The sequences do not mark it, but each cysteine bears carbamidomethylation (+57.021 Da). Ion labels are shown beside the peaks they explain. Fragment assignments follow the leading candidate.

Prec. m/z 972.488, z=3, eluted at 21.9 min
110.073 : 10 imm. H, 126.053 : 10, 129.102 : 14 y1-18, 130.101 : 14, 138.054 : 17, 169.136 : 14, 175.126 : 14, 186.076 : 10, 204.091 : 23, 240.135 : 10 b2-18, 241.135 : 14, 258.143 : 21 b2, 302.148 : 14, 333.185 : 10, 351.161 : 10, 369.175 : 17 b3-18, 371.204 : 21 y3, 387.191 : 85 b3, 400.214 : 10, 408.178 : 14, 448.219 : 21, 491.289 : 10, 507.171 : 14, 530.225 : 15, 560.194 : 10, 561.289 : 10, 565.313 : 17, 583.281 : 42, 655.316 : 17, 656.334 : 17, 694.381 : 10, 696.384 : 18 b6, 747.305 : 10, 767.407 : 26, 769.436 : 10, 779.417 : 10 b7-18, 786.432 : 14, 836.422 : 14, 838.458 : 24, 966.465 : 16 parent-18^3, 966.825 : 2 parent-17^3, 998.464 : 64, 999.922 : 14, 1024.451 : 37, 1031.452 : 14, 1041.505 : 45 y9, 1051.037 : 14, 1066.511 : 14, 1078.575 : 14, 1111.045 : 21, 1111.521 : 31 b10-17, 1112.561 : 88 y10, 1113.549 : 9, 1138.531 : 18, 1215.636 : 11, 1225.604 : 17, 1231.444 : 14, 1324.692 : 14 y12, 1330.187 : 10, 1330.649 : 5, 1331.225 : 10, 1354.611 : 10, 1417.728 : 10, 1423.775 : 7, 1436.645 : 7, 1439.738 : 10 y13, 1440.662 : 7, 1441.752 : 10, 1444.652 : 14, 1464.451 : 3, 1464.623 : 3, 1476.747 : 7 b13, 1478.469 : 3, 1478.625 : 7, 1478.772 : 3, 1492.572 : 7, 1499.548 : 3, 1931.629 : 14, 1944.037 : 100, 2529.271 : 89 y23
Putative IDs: {"EKEPVLTSEDYGKDLVASEGLFHSHK": "90%"}
Formula: C129H199N33O44
Explained intensity: 35%
Bonds covered: 8 of 25
Taxon: Homo sapiens
Residues whose order the peaks leave open: E1-K2, P4-L6, T7-K13, L15-V16, S18-H23, S24-K26

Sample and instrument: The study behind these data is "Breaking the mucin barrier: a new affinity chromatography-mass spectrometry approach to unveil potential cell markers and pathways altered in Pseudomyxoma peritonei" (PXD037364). The study covers Homo sapiens and Trypanosoma cruzi cruzi. Peptides were produced with trypsin as the protease. The peptides were measured on TripleTOF 6600.